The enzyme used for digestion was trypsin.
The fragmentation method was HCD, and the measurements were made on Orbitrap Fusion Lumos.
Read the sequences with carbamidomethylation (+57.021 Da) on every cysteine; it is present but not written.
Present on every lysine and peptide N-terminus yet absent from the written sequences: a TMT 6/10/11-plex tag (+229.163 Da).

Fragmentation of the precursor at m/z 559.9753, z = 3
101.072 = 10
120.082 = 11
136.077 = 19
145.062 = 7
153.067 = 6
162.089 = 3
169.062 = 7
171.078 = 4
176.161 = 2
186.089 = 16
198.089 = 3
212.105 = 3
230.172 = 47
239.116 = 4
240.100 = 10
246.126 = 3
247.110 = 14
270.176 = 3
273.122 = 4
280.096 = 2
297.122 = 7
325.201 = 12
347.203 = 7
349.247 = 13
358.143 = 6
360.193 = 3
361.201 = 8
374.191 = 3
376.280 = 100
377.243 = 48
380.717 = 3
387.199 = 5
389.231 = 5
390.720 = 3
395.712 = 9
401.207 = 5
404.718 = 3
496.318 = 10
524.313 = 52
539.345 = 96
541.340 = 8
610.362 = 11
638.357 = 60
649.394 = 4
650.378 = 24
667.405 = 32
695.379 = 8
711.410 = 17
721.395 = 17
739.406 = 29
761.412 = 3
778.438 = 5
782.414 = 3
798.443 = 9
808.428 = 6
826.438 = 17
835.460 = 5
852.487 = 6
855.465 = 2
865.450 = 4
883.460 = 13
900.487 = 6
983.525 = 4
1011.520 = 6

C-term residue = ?
K, that is, lysine.

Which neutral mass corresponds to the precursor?
1676.904 Da = 3 × (m/z − 1.00728).

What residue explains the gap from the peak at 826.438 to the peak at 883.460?
The gap amounts to 57.022; the matching residue is glycine (G) at residue mass 57.021.

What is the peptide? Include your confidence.
FFNTSGQQYK
P(correct): 99%
Next best: none close

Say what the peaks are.
  376.280 y1
  539.345 y2
  270.176 y2++
  667.405 y3
  852.487 y5
  377.243 b1
  524.313 b2
  638.357 b3
  739.406 b4
  826.438 b5
  883.460 b6
  1011.520 b7
  649.394 y3-H2O
  650.378 y3-NH3
  778.438 y4-NH3
  835.460 y5-NH3
  721.395 b4-H2O
  808.428 b5-H2O
  865.450 b6-H2O
  349.247 a1
  496.318 a2
  610.362 a3
  711.410 a4
  798.443 a5
  855.465 a6
  983.525 a7
  145.062 int SG
  186.089 int GQ
  273.122 int SGQ
  101.072 imm Q
  120.082 imm F
  136.077 imm Y
  230.172 intact tag